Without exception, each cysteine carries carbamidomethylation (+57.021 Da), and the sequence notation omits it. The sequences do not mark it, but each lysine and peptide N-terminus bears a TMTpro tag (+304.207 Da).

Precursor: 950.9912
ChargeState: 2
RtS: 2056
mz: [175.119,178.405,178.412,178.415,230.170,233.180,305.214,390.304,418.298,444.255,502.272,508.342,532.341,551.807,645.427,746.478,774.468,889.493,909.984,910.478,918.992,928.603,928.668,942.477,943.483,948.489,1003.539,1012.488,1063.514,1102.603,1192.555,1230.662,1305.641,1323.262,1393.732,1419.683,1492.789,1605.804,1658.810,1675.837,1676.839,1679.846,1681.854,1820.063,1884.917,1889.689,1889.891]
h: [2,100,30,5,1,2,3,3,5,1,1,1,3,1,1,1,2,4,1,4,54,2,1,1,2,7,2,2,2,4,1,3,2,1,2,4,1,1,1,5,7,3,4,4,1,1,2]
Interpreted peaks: y1 at 175.119, y8 at 1012.488, b1 at 418.298, b2 at 532.341, b3 at 645.427, b4 at 774.468, b5 at 889.493, b6 at 1003.539, b7 at 1102.603, b8 at 1230.662, b9 at 1393.732, b10 at 1492.789, y4-CH4SO at 444.255, y8-CH4SO at 948.489, y9-CH4SO at 1063.514, y10-CH4SO at 1192.555, y11-CH4SO at 1305.641, y12-CH4SO at 1419.683, a1 at 390.304, a4 at 746.478, parent-CH4SO++ at 918.992, parent-NH3++ at 942.477, whole tag at 305.214
Match: INLEDNVQYVSM[+15.9949]R
Confidence in the match: fairly high
Modifications: oxidation on M12
Theoretical neutral mass: 1899.9685 Da
Precursor error: -0.3 ppm
Source protein: Transcription factor E2F6 (E2F6, O75461)
Species: Homo sapiens

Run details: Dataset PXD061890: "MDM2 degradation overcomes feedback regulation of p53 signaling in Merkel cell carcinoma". Species of origin: Homo sapiens. The digesting enzyme was trypsin. Instrument: Orbitrap Fusion Lumos (fragmentation by HCD).